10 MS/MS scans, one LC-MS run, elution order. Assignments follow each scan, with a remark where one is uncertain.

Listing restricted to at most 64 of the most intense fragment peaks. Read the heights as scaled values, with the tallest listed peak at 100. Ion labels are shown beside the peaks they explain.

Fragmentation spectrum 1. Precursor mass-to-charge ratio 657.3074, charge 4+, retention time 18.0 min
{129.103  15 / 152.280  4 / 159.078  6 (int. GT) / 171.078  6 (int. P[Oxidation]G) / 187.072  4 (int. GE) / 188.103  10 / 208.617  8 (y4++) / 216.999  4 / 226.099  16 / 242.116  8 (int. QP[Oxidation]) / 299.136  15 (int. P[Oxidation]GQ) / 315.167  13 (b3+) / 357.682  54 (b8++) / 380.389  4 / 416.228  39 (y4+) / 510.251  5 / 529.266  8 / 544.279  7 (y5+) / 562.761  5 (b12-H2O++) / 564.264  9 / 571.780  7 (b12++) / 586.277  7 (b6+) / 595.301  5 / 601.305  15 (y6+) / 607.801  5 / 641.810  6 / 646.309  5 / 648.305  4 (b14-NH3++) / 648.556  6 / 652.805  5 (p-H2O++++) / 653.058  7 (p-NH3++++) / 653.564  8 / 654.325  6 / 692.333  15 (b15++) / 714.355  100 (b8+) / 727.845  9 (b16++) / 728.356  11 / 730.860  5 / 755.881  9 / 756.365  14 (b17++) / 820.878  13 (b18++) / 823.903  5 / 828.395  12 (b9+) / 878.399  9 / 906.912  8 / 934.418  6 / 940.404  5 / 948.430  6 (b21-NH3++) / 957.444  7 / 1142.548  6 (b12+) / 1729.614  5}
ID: KGEP[Oxidation]GTAGNKGEP[Oxidation]GAAGENGTP[Oxidation]GQP[Oxidation]GAR
Certainty: 0.35
Next best: other (prob. 0.65)
Neutral mass: 2625.200 Da

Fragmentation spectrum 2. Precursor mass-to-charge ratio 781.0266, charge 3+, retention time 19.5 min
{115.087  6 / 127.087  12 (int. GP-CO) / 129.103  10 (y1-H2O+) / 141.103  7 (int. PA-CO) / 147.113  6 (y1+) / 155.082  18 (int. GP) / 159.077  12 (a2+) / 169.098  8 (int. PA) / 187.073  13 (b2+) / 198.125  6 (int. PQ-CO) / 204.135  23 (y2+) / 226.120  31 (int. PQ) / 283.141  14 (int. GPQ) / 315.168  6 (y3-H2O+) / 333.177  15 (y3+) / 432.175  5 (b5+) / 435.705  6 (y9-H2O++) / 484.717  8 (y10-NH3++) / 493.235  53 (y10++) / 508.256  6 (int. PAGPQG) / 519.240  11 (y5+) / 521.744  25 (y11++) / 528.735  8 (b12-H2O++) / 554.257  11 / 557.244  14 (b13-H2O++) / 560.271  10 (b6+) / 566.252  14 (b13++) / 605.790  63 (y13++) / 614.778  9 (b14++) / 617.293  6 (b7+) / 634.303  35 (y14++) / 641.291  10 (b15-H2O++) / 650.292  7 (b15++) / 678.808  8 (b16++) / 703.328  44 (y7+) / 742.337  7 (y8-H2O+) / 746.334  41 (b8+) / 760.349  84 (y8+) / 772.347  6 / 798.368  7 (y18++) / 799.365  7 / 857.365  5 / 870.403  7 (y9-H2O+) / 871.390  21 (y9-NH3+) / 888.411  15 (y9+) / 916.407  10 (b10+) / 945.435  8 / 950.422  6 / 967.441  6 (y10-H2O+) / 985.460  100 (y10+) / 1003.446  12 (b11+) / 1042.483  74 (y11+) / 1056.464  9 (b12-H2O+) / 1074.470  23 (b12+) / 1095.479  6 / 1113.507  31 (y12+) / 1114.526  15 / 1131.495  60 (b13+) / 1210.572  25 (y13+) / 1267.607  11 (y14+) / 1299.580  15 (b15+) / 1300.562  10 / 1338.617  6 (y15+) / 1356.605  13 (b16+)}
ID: GETGSKGEP[Oxidation]GSAGPAGPQGPSGEEGK
Certainty: 0.75
Next best: other (prob. 0.25)
Neutral mass: 2340.058 Da

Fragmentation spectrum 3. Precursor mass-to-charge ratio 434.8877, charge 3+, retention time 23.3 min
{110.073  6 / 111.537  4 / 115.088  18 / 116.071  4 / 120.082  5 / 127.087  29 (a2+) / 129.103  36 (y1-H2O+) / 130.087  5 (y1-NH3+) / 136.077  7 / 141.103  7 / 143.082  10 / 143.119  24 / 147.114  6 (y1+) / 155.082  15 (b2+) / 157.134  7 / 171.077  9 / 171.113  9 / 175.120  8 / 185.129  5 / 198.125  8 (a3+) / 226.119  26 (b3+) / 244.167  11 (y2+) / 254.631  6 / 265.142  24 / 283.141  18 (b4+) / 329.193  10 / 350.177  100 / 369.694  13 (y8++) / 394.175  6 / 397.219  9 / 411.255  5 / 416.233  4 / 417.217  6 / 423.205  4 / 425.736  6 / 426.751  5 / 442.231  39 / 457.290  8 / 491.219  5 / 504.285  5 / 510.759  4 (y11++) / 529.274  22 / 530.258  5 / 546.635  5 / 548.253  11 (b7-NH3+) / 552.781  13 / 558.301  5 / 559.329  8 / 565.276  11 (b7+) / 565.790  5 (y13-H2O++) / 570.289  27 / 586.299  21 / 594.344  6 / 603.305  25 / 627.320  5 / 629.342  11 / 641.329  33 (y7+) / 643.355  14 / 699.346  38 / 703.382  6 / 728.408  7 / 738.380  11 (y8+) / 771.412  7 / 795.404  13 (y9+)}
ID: GPAGPQGPS[Formyl]GAPGPK
Certainty: 0.80
Next best: other (prob. 0.20)
Neutral mass: 1301.641 Da

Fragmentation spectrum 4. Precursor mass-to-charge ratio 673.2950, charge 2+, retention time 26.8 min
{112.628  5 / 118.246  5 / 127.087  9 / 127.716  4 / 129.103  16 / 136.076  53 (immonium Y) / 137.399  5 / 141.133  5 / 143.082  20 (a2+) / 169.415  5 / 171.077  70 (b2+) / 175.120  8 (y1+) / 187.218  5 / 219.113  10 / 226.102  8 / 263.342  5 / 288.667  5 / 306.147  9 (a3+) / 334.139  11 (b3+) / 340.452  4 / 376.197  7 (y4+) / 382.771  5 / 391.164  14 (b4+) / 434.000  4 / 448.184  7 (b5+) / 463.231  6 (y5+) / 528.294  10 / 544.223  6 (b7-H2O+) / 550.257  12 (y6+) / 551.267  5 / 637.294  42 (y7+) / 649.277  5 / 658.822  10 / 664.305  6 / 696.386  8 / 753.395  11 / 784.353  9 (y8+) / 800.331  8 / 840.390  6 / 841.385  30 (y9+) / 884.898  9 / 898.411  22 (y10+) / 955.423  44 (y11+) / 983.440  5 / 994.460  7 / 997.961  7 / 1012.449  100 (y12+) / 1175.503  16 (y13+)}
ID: [Delta:H(2)C(2)]-SGYGGGGFSSSSGGR
Certainty: 0.85
Next best: other (prob. 0.15)
Mass error: +4.4 ppm | Share of listed intensity explained: 71% | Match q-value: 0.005 | Neutral mass: 1344.575 Da | Residues whose order the peaks leave open: S1-G2, S12-G14

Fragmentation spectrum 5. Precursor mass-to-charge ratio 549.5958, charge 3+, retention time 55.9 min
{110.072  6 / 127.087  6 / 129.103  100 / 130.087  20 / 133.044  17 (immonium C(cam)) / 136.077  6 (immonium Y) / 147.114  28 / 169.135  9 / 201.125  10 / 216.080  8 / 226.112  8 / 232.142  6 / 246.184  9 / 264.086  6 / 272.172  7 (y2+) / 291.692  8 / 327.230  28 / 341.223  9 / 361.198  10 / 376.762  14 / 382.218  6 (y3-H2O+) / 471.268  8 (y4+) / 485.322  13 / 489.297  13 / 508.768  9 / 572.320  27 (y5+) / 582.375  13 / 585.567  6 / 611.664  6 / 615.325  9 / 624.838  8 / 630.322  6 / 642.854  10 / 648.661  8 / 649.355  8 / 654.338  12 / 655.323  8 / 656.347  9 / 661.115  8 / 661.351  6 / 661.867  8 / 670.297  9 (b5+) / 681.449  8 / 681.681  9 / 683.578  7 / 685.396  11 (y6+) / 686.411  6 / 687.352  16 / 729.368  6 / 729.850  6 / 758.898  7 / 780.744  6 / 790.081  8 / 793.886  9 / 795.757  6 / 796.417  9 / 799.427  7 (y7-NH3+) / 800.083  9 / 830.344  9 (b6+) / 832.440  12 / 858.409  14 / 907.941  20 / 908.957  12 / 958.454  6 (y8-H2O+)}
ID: KC[Carbamidomethyl]FYAC[Carbamidomethyl]MLTAQPR selected as M+1
Certainty: 0.90
Next best: -
Share of listed intensity explained: 16% | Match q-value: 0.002 | Neutral mass: 1645.766 Da (M+1 peak) | Residues whose order the peaks leave open: K1-A5, A10-Q11, P12-R13

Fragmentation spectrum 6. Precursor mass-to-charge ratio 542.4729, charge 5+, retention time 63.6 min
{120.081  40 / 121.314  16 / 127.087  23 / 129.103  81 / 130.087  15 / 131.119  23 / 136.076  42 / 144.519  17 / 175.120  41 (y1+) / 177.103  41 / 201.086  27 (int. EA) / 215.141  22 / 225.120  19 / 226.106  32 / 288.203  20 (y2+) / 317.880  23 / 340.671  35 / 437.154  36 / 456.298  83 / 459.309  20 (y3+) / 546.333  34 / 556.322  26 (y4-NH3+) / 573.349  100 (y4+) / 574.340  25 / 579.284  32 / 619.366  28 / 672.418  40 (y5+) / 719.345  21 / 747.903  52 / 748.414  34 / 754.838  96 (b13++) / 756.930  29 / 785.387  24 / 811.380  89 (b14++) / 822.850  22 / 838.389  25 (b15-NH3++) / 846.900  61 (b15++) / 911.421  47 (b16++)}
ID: AQHELEEAEERADIAESQVNK[Carbamyl]LR
Certainty: 0.40
Next best: other (prob. 0.60)
Neutral mass: 2707.328 Da

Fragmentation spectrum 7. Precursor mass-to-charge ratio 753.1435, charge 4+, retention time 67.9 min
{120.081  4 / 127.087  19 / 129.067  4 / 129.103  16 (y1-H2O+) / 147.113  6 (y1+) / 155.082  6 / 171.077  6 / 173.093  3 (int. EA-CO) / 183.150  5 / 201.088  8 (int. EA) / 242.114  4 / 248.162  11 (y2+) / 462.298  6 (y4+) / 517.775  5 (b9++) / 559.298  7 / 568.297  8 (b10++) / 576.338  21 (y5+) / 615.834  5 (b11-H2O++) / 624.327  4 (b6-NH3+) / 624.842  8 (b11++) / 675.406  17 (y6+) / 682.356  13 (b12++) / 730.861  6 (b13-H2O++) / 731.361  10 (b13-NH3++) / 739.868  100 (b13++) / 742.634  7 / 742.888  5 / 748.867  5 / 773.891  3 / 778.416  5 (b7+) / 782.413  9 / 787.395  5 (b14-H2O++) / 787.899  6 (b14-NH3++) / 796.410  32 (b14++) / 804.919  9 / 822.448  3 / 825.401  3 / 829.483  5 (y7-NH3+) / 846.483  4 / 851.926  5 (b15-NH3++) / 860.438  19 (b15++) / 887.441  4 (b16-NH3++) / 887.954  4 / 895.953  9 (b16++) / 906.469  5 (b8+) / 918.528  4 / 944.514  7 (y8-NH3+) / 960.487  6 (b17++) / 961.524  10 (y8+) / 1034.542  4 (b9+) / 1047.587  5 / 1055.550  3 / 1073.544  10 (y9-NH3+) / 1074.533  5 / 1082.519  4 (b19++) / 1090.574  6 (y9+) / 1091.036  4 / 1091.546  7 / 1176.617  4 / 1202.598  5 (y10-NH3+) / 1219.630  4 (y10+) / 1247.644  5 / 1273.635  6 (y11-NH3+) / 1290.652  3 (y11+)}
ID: KALQEAHQQTLDDLQAEEDK[Carbamyl]VNTLTK
Certainty: 0.90
Next best: -
Mass error: +13.2 ppm | Share of listed intensity explained: 74% | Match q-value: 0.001 | Neutral mass: 3008.545 Da | Residues whose order the peaks leave open: K1-H7, T23-L24

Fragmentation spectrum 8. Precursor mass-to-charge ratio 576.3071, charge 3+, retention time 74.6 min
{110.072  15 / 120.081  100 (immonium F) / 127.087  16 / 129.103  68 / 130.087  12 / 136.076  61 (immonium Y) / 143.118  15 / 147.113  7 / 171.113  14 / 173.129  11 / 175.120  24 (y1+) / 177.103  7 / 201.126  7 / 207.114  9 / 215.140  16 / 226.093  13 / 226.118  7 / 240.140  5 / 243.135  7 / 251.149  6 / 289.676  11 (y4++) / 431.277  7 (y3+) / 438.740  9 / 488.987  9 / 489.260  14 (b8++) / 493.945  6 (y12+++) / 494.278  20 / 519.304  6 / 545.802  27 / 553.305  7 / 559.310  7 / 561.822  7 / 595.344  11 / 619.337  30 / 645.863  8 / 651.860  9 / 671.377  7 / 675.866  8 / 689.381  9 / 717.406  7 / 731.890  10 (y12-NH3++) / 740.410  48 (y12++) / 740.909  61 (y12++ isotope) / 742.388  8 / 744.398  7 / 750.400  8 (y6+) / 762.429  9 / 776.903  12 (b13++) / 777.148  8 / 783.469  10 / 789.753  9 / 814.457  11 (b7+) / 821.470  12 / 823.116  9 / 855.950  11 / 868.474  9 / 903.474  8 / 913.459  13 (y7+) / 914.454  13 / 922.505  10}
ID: [Carbamyl]-GFPSRIIYGDFKQR
Certainty: 0.35
Next best: other (prob. 0.65)
Neutral mass: 1725.899 Da

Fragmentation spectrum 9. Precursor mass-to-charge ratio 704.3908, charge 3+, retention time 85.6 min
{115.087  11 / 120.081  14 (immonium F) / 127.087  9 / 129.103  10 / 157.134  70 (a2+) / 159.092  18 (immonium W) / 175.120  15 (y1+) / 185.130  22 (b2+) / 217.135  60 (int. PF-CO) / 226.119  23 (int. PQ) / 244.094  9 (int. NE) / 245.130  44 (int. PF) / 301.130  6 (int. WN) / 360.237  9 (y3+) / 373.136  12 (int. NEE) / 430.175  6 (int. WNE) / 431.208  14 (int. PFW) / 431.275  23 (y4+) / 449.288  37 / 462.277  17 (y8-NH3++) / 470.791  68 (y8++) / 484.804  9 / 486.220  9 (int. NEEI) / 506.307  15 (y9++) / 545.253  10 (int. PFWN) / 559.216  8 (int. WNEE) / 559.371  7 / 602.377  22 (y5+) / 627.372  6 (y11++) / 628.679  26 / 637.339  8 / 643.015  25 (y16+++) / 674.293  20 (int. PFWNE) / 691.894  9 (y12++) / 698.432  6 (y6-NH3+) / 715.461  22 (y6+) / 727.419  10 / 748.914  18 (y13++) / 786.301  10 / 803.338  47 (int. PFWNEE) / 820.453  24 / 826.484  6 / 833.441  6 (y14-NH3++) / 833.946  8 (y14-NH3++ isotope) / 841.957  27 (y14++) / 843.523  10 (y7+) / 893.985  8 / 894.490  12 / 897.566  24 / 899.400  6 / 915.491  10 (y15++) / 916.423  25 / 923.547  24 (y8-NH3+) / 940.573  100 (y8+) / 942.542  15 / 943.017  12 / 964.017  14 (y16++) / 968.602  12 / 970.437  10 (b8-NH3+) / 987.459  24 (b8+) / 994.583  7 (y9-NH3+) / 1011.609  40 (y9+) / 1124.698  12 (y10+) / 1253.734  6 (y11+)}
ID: ALPFWNEEIAPQIK[Carbamyl]AGKR
Certainty: 0.90
Next best: -
Mass error: +8.6 ppm | Share of listed intensity explained: 77% | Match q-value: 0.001 | Neutral mass: 2110.151 Da | Residues whose order the peaks leave open: A1-L2, G16-K17

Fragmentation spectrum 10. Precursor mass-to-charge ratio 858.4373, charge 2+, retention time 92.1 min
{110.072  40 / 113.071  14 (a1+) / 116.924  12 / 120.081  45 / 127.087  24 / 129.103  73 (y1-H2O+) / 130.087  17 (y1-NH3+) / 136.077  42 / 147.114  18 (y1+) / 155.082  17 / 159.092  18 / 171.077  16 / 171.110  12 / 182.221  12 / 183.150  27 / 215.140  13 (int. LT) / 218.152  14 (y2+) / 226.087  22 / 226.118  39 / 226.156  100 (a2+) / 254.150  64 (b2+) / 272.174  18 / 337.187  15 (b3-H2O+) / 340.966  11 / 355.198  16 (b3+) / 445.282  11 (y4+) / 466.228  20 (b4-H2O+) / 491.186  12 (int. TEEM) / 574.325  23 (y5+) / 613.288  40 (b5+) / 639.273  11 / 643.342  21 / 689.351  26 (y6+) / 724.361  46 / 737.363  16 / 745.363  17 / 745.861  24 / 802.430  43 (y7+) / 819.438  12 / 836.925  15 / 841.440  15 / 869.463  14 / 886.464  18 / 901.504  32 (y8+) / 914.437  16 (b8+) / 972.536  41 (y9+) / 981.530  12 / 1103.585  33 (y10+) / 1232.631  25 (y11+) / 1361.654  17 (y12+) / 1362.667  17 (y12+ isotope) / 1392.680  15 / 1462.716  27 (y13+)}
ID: [Delta:H(2)C(2)]-NLTEEMAVLDENIAK
Certainty: 0.85
Next best: other (prob. 0.15)
Mass error: +8.9 ppm | Share of listed intensity explained: 55% | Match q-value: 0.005 | Neutral mass: 1714.860 Da | Residues whose order the peaks leave open: N1-L2, N12-I13

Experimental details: The study's record names Anolis carolinensis and Pogona vitticeps. The study tests whether genes linked to claws (hair keratin homologs and epidermal differentiation complex genes EDYM1 and EDCCs) are expressed as proteins in lizard claws. Claws or claw-bearing toes and skin of the green anole and bearded dragon were compared by shotgun proteomics. Cleavage enzyme: trypsin. Which instrument and fragmentation? Orbitrap Exploris 480 and HCD.